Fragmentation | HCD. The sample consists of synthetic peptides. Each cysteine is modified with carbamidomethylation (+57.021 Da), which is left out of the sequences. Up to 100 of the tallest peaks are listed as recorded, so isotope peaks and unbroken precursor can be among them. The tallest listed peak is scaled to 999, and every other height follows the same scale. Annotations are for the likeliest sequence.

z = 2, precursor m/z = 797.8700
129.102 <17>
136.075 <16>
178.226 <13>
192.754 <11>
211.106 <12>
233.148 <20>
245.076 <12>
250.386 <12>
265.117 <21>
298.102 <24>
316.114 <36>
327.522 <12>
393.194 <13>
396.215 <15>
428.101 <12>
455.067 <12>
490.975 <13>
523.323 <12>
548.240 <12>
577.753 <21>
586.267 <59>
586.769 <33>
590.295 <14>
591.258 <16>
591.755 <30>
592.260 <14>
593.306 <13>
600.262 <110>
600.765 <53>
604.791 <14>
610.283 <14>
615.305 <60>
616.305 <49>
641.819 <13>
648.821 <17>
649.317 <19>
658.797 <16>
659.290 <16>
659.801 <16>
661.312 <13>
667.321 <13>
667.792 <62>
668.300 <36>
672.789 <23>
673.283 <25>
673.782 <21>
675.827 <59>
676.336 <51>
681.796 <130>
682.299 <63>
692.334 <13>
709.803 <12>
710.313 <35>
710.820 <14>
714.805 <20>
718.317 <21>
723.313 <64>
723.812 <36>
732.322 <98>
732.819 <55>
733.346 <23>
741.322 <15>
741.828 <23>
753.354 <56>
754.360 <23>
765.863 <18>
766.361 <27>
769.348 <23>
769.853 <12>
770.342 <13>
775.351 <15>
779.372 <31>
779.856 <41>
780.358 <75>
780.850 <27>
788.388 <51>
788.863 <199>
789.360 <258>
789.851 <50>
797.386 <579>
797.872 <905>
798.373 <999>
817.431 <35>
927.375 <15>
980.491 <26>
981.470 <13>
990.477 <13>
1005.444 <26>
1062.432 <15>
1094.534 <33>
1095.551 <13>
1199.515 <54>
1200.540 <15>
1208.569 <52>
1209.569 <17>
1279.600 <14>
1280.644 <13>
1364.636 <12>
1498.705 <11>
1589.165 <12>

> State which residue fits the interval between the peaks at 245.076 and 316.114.
A difference of 71.038 is observed; it matches alanine (A), residue mass 71.037.

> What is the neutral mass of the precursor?
Mass (neutral) 1593.725 Da, computed as (m/z − 1.00728) × 2.

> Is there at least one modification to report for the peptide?
No modifications to list.

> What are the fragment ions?
ion	m/z
y2 +TI	233.148
y3 +Y	396.215
y5 +GH	590.295
y7 +AR	817.431
y8 +Y	980.491
y9 +N	1094.534
y10 +N	1208.569
y10^2	604.791
y11 +A	1279.600
y12^2 +A	675.827
y13^2 +D	733.346
b2 +ED	245.076
b3 +A	316.114
b9	1005.444
b11 +GH	1199.515
b11^2	600.262
b12^2 +Y	681.796
b13^2 +T	732.322
y12-NH3^2	667.321
b3-H2O	298.102
b11-H2O^2	591.258
b11-NH3^2	591.755
b12-H2O^2	672.789
b12-NH3^2	673.283
b13-H2O^2	723.313
p-H2O^2	788.863
p-NH3^2	789.360
YT internal	265.117
Y immonium	136.075
b11-NH3^2 M+1	592.260
b11^2 M+1	600.765
b12-NH3^2 M+1	673.782
b12^2 M+1	682.299
b13-H2O^2 M+1	723.812
b13^2 M+1	732.819
y10 M+1	1209.569

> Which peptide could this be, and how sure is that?
EDAANNYARGHYTI
Confidence: almost certain, 99%
Also possible: none found

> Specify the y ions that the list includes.
y2, y3, y5, y7, y8, y9, y10, y11, y12 and y13.

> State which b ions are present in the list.
b2, b3, b9, b11, b12 and b13.

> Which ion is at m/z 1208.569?
Ion y10 is the peak at m/z 1208.569: the last 10 residues (NNYARGHYTI), charge 1+.